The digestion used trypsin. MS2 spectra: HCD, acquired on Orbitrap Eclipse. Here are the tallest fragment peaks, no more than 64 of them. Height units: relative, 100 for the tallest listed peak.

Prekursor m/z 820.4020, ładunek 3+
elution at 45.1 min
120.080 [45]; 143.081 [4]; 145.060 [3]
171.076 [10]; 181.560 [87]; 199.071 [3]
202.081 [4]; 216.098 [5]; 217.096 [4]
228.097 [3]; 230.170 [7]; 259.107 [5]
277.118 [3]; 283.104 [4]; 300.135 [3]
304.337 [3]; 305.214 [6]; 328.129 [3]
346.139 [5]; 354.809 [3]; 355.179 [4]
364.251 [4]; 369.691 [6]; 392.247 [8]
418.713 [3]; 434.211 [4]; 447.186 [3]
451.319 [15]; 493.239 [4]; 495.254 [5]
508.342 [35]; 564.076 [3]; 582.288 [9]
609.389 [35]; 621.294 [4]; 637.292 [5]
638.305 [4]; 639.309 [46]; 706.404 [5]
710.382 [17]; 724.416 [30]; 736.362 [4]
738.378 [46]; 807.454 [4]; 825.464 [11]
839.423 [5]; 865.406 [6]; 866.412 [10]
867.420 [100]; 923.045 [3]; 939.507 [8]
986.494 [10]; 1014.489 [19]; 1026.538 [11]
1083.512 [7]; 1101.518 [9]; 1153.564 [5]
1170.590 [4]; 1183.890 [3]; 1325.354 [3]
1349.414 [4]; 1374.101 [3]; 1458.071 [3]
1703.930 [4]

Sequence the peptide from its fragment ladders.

The neutral mass of the precursor (m/z 820.4020, 3+) is 2458.184 Da.

The y series goes from the C-terminus, and its starting value is water plus a proton (19.018):
y1 451.319: +432.301 = K(+304.21)
y2 508.342: +57.023 = G
y3 609.389: +101.047 = T
y4 724.416: +115.027 = D
y5 825.464: +101.048 = T
y6 939.507: +114.043 = N
y7 1026.538: +87.031 = S
y9 1170.590: +144.052 = a gap, perhaps G + S
MH+ - last y ion: 1288.60 = a stretch of undetermined residues

The b series is read from the N-terminus and starts from a proton (1.007):
b1 392.247: +391.240 = S with the terminal +304.21
b2 495.254: +103.007 = C
b3 582.288: +87.034 = S
b4 639.309: +57.021 = G
b5 738.378: +99.069 = V
b6 867.420: +129.042 = E
b7 1014.489: +147.069 = F
b8 1101.518: +87.029 = S

The complement of y 1170.590 lies 188.09 from b 1101.518: a gap, perhaps S + T

Partial sequence: (tmtpro)-SCSGVEFS[188.09 Da][144.052 Da]SNTDTGK(tmtpro).

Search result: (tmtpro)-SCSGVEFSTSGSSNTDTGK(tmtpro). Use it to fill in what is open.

The gap of 188.09 is TS, calculated 188.080.
The gap of 144.052 is GS, calculated 144.053.
Total: 2458.178 Da calculated, 2458.184 Da from the precursor.

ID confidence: 99%
Fragment assignments:
120.080: imm F
145.060: SG internal
202.081: SN internal
216.098: NT internal
259.107: EF-H2O internal
277.118: EF internal
305.214: intact tag
346.139: GSSN internal
364.251: a1
392.247: b1
451.319: y1
495.254: b2
508.342: y2
582.288: b3
609.389: y3
621.294: b4-H2O
639.309: b4
706.404: y4-H2O
710.382: a5
724.416: y4
738.378: b5
807.454: y5-H2O
825.464: y5
839.423: a6
867.420: b6
939.507: y6
986.494: a7
1014.489: b7
1026.538: y7
1083.512: b8-H2O
1101.518: b8
1153.564: y9-NH3
1170.590: y9